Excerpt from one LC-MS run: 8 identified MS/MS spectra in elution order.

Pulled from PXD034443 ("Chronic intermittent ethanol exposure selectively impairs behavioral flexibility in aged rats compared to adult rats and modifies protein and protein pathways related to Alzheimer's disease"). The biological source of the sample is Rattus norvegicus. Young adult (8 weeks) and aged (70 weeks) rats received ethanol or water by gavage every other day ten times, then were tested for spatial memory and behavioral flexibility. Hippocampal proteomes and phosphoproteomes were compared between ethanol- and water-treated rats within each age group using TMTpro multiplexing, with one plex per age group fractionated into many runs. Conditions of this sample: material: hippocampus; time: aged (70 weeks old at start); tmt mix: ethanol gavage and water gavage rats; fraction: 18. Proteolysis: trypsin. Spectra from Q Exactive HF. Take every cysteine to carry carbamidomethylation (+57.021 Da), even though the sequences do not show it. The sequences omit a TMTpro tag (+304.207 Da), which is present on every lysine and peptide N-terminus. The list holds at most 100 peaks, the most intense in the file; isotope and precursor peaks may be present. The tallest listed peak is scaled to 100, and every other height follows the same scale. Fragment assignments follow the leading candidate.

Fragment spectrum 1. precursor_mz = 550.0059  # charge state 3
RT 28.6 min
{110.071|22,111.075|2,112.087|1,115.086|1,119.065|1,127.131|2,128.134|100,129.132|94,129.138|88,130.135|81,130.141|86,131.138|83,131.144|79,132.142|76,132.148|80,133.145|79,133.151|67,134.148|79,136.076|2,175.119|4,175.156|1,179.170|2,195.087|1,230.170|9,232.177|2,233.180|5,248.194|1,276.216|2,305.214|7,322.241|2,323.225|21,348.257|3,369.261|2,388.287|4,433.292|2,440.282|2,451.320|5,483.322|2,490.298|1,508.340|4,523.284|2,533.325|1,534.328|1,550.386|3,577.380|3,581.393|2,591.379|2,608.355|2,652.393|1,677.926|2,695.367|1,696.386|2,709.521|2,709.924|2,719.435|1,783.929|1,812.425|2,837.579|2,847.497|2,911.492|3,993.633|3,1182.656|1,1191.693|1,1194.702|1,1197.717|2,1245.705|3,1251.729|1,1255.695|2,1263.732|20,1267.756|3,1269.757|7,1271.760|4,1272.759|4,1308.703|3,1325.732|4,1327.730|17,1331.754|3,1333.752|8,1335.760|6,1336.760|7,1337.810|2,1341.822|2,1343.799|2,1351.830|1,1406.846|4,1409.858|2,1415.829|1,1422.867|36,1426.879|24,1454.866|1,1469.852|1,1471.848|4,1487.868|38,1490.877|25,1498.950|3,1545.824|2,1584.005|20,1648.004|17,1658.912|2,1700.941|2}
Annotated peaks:
128.134	reporter ion
129.132	reporter ion
129.138	reporter ion
130.141	reporter ion
131.138	reporter ion
130.135	reporter ion
132.148	reporter ion
131.144	reporter ion
133.145	reporter ion
134.148	reporter ion
132.142	reporter ion
133.151	reporter ion
1648.004	precursor
305.214	cleaved tag
451.320	y1
508.340	y2
911.492	y6
812.425	y5
709.521	a1
369.261	b1²⁺
127.131	reporter ion
490.298	b3-NH3²⁺
652.393	y4
533.325	b4-H2O²⁺
Assignment: KVCSGGK
Confidence: fairly high, 90%

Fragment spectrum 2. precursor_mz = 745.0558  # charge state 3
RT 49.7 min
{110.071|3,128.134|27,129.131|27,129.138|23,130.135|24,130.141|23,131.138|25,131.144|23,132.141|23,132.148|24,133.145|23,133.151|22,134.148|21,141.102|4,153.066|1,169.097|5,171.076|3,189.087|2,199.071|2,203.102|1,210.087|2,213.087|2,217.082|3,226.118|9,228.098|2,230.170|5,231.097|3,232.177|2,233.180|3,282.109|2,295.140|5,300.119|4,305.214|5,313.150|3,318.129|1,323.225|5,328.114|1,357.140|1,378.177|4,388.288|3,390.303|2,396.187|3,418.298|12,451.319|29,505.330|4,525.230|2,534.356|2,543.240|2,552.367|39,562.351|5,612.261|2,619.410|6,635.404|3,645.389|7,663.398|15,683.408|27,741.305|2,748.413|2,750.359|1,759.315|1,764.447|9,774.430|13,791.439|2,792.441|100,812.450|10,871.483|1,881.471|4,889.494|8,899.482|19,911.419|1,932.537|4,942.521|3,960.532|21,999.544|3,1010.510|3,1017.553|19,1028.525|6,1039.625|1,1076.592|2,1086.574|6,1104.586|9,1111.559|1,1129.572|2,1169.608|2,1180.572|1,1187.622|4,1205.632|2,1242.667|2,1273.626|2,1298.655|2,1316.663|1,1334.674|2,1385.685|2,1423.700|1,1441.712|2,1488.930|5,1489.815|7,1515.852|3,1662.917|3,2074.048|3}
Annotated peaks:
792.441	b5
552.367	y2
451.319	y1
128.134	reporter ion
683.408	y3
129.131	reporter ion
131.138	reporter ion
130.135	reporter ion
132.148	reporter ion
130.141	reporter ion
133.145	reporter ion
131.144	reporter ion
129.138	reporter ion
132.141	reporter ion
133.151	reporter ion
134.148	reporter ion
960.532	b7
899.482	y5
1017.553	b8
663.398	b4
774.430	b5-H2O
418.298	b1
812.450	y4
764.447	a5
1104.586	b9
226.118	PAG internal
889.494	b6
645.389	b4-H2O
1028.525	y6
1086.574	b9-H2O
305.214	cleaved tag
169.097	PA internal
562.351	b3
505.330	b2
881.471	y5-H2O
1187.622	b10-H2O
141.102	PA-CO internal
932.537	a7
300.119	STE-H2O internal
217.082	ES internal
313.150	PAGS internal
171.076	ST-H2O internal
231.097	TE internal
999.544	b8-H2O
942.521	b7-H2O
1010.510	y6-H2O
635.404	a4
390.303	a1
1129.572	y7
1334.674	b11
189.087	ST internal
199.071	ES-H2O internal
213.087	TE-H2O internal
543.240	PAGSTE internal
1441.712	y11
1273.626	y9
1076.592	a9
534.356	a3
1205.632	b10
203.102	TE-CO internal
318.129	STE internal
1423.700	y11-H2O
871.483	b6-H2O
1111.559	y7-H2O
1316.663	b11-H2O
Assignment: ISGTEPAGSTESEMTK
Confidence: high, 99%

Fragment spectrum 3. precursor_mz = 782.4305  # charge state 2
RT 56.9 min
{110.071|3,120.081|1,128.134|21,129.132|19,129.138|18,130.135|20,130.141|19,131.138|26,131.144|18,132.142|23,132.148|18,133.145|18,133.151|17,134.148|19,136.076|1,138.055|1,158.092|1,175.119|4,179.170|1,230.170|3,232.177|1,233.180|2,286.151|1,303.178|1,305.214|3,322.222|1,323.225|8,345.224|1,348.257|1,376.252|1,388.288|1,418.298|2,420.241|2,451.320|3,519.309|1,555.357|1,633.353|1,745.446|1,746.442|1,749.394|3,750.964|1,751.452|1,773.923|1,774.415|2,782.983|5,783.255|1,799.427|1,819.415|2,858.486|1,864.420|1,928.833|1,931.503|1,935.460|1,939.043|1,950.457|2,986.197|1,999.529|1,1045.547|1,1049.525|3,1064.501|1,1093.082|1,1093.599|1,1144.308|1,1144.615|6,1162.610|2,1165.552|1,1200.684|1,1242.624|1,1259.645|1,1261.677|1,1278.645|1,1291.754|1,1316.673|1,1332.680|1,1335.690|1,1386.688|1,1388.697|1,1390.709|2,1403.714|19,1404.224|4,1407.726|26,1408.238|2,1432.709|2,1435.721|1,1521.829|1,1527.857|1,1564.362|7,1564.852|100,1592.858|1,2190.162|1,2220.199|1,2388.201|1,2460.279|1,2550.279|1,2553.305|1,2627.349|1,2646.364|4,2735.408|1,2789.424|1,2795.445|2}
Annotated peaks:
131.138	reporter ion
132.142	reporter ion
128.134	reporter ion
130.135	reporter ion
129.132	reporter ion
130.141	reporter ion
134.148	reporter ion
132.148	reporter ion
129.138	reporter ion
133.145	reporter ion
131.144	reporter ion
133.151	reporter ion
1144.615	y10
175.119	y1
1049.525	b7
305.214	cleaved tag
420.241	b1
1162.610	b8
950.457	b6
819.415	b5
1045.547	y9
1261.677	b9
931.503	y8
519.309	b2
286.151	y2-NH3
633.353	b3
303.178	y2
745.446	y6
158.092	y1-NH3
Assignment: DVNGEMVLVQR
Confidence: fairly high, 90%

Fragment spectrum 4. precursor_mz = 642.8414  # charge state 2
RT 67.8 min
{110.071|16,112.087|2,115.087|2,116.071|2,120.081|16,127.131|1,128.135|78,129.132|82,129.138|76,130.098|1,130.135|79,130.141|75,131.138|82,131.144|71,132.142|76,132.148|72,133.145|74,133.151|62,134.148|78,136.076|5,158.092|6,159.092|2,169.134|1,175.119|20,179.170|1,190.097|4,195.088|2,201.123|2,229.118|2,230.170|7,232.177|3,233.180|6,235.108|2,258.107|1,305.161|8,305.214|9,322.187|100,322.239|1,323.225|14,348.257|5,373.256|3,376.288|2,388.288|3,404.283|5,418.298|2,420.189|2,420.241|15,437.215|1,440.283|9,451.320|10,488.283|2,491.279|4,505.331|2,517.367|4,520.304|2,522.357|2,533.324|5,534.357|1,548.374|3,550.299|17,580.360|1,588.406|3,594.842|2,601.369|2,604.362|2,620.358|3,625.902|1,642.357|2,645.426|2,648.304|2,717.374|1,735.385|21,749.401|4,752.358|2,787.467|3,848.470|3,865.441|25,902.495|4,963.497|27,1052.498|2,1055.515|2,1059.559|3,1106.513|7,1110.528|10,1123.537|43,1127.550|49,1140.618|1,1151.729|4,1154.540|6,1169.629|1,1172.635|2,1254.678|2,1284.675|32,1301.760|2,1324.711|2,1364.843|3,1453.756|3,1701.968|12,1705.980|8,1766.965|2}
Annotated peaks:
322.187	y2
129.132	reporter ion
131.138	reporter ion
130.135	reporter ion
128.135	reporter ion
134.148	reporter ion
132.142	reporter ion
129.138	reporter ion
130.141	reporter ion
133.145	reporter ion
132.148	reporter ion
131.144	reporter ion
133.151	reporter ion
1284.675	precursor
963.497	b6
865.441	y7
735.385	b4
175.119	y1
550.299	y4
120.081	immonium F
420.241	b1
305.214	cleaved tag
305.161	y2-NH3
158.092	y1-NH3
533.324	b2
848.470	b5
620.358	b3
112.087	immonium R-NH3
505.331	a2
420.189	y3-NH3
648.304	y5-NH3
752.358	y6
201.123	LS internal
229.118	DL internal
437.215	y3
127.131	reporter ion
717.374	b4-H2O
Assignment: DLSDLDFR
Confidence: high, 99%

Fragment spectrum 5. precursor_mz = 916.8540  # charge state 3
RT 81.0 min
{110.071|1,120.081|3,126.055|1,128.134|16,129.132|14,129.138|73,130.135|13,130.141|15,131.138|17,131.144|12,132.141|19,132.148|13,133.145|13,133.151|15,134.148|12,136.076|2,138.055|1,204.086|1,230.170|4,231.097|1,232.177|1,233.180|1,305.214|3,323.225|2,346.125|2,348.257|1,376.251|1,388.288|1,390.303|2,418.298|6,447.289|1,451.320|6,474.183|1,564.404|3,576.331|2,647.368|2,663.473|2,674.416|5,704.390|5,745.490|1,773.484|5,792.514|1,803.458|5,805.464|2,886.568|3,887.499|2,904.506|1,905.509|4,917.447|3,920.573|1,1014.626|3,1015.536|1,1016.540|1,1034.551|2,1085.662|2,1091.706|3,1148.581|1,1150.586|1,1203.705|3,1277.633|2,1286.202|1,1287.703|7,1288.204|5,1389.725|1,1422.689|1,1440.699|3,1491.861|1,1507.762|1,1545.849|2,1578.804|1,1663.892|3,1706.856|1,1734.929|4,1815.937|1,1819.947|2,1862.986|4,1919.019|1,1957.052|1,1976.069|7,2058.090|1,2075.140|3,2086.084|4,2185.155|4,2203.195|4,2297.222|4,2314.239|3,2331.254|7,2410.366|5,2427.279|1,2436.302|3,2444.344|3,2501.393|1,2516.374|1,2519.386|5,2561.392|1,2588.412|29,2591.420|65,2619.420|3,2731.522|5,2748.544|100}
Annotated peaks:
2748.544	precursor
129.138	reporter ion
132.141	reporter ion
131.138	reporter ion
128.134	reporter ion
130.141	reporter ion
133.151	reporter ion
129.132	reporter ion
130.135	reporter ion
132.148	reporter ion
133.145	reporter ion
131.144	reporter ion
134.148	reporter ion
2331.254	y17
1976.069	y14
451.320	y1
418.298	b1
773.484	b4
674.416	b3
2185.155	b16
1734.929	y12
1862.986	y13
2203.195	y16
2086.084	b15
1203.705	y7
886.568	b5
305.214	cleaved tag
2075.140	y15
2314.239	y17-NH3
1663.892	y11
564.404	y2
1014.626	b6
1545.849	b11
390.303	a1
1085.662	b7
663.473	y3
792.514	y4
920.573	y5
745.490	a4
1957.052	b14
2058.090	a15
Assignment: LQQVLQAGCSRPWQEVLK
Confidence: high, 99%

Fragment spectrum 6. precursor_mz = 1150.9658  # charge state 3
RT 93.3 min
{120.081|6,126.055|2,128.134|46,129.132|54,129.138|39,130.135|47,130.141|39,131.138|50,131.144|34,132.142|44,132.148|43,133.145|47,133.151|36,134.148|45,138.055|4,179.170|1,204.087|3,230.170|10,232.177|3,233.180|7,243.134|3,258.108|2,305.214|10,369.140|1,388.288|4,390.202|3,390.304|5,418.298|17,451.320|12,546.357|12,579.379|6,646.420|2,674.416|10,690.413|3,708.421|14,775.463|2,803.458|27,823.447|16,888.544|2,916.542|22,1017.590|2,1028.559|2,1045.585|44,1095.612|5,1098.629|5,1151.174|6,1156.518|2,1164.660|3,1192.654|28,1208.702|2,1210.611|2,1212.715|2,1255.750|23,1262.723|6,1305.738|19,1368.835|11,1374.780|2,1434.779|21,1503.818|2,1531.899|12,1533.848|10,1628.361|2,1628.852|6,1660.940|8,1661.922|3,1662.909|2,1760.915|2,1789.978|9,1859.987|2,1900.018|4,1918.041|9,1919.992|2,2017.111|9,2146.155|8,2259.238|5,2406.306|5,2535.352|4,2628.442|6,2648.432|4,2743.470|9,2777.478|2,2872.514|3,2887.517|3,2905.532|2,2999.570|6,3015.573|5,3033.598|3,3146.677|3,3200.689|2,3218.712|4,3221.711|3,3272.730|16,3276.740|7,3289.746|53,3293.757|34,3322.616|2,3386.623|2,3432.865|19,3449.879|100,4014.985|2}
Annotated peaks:
129.132	reporter ion
131.138	reporter ion
133.145	reporter ion
130.135	reporter ion
128.134	reporter ion
134.148	reporter ion
132.142	reporter ion
1045.585	b6
132.148	reporter ion
129.138	reporter ion
130.141	reporter ion
133.151	reporter ion
131.144	reporter ion
1192.654	b7
803.458	b4
1255.750	y5
916.542	b5
1434.779	b9
1305.738	b8
418.298	b1
823.447	y4
708.421	y3
1531.899	y7
451.320	y1
546.357	b2
1368.835	y6
674.416	b3
305.214	cleaved tag
1533.848	b10
1918.041	y10
2743.470	b17
1789.978	y9
2017.111	y11
1660.940	y8
2146.155	y12
120.081	immonium F
579.379	y2
2628.442	b16
390.304	a1
2259.238	y13
2406.306	y14
3015.573	y19-H2O
1900.018	y10-H2O
2535.352	y15
2648.432	y16
2872.514	b18
243.134	EL internal
690.413	y3-H2O
3033.598	y19
1661.922	b11
1164.660	a7
2887.517	y18-H2O
390.202	LEF internal
2905.532	y18
775.463	a4
1919.992	b13
1017.590	a6
2777.478	y17
258.108	QE internal
888.544	a5
646.420	a3
1028.559	b6-NH3
Assignment: LQQELEFLEVQEEYIKDEQK
Confidence: high, 99%

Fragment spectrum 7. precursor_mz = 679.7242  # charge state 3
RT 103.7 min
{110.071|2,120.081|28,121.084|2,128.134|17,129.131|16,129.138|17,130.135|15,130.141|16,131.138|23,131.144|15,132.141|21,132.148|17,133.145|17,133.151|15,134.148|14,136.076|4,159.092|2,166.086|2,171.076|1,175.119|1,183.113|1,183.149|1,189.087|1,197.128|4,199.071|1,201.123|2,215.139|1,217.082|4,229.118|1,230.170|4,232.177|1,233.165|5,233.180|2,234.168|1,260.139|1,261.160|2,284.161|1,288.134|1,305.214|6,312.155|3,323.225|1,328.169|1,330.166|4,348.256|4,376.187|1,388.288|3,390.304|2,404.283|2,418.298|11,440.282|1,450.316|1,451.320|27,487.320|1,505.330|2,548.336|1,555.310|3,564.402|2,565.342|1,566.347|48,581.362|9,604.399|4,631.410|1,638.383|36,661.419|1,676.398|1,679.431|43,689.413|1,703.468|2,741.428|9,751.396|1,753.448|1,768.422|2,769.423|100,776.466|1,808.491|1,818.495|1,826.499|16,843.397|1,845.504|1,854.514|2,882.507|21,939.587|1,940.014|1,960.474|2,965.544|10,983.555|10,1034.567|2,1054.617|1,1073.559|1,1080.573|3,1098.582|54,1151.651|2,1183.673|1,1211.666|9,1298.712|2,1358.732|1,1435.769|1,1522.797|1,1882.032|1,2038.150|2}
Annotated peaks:
769.423	b4
1098.582	b7
566.347	y2
638.383	b3
120.081	immonium F
451.320	y1
131.138	reporter ion
882.507	b5
132.141	reporter ion
132.148	reporter ion
129.138	reporter ion
128.134	reporter ion
133.145	reporter ion
826.499	y4
129.131	reporter ion
130.141	reporter ion
131.144	reporter ion
133.151	reporter ion
130.135	reporter ion
134.148	reporter ion
418.298	b1
965.544	b6-H2O
983.555	b6
581.362	b2
741.428	a4
1211.666	b8
305.214	cleaved tag
233.165	LF-CO internal
197.128	IT-H2O internal
217.082	TD internal
330.166	ITD internal
136.076	immonium Y
1080.573	b7-H2O
312.155	ITD-H2O internal
201.123	DL-CO internal
390.304	a1
854.514	a5
121.084	immonium F+i
261.160	LF internal
229.118	DL internal
1183.673	a8
939.587	y5
215.139	IT internal
661.419	y3-H2O
548.336	y2-H2O
189.087	TD-CO internal
199.071	TD-H2O internal
1054.617	y6
234.168	LF-CO internal+i
1358.732	b9
808.491	y4-H2O
376.187	DLF internal
Assignment: LYGMITDLFIDK
Confidence: high, 99%

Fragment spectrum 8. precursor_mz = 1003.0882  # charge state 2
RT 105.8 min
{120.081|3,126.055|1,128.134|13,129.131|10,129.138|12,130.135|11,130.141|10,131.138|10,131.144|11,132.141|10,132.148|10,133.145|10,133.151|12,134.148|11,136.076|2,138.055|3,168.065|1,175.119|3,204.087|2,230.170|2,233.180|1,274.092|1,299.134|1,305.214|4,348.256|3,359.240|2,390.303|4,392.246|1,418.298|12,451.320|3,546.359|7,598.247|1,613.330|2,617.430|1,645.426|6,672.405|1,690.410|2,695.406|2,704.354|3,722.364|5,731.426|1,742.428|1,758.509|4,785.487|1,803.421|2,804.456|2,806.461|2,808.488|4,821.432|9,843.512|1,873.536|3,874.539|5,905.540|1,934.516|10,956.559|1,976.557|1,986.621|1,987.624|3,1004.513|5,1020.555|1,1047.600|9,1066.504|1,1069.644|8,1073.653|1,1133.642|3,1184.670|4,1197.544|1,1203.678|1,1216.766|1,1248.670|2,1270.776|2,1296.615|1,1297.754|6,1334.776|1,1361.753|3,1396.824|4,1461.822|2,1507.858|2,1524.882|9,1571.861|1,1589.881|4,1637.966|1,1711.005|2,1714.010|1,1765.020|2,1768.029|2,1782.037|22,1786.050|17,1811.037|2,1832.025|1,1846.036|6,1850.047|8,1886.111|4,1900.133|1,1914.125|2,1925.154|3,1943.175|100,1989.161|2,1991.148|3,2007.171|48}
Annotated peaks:
128.134	reporter ion
129.138	reporter ion
418.298	b1
133.151	reporter ion
130.135	reporter ion
131.144	reporter ion
134.148	reporter ion
129.131	reporter ion
132.148	reporter ion
132.141	reporter ion
133.145	reporter ion
130.141	reporter ion
131.138	reporter ion
546.359	b2
645.426	b3
758.509	b4
390.303	a1
305.214	cleaved tag
175.119	y1
873.536	b5
359.240	y3
1073.653	b7
617.430	a3
672.405	y6
785.487	y7
986.621	b6
Assignment: IQVIDISM(ox)ILAEAIR
Confidence: fairly high, 90%